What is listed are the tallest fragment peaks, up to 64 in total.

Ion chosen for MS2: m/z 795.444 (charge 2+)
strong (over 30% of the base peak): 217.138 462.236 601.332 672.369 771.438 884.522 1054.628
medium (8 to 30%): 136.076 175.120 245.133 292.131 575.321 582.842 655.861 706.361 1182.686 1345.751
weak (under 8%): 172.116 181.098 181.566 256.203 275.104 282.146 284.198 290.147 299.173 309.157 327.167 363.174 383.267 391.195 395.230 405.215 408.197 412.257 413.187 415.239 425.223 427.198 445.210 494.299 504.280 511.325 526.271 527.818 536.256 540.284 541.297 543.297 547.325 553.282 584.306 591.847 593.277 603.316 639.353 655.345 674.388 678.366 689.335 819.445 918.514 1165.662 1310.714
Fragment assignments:
136.08	immonium Y
175.12	y(1)
217.14	a(2)
245.13	b(2)
256.20	internal K[+42.0106]I-CO
284.20	internal K[+42.0106]I
290.15	y(2)
292.13	internal YQ
299.17	internal QK[+42.0106]
383.27	internal K[+42.0106]IV
391.20	y(3)
405.22	internal IYQ
408.20	b(3)
412.26	internal QK[+42.0106]I
462.24	internal YQK[+42.0106]
504.28	y(4)
511.33	internal QK[+42.0106]IV
527.82	y(9)++
536.26	b(4)
575.32	internal IYQK[+42.0106]
582.84	y(10)-H2O++
584.31	y(5)-NH3
591.85	y(10)++
601.33	y(5)
655.35	y(6)-NH3
672.37	y(6)
678.37	a(5)
689.34	b(5)-NH3
706.36	b(5)
771.44	y(7)
819.45	b(6)
884.52	y(8)
918.51	b(7)
1054.63	y(9)
1165.66	y(10)-NH3
1182.69	y(10)
1345.75	y(11)
Possible sequences:
1. MIYQK[+42.0106]IVAPLTDR	0.99
PTMs: acetylation on K5 | Theoretical neutral mass: 1588.8647 Da | Intensity explained: 88% | Backbone bonds with an ion: 11 of 12 | Residues the ladder does not order: M1-I2

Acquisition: Sample organism: Saccharomyces cerevisiae. Sample conditions: material: cells; medium: medium lacking leucine and uracil. The enzyme used for digestion was trypsin. Note that the data were acquired on Orbitrap Eclipse with HCD fragmentation.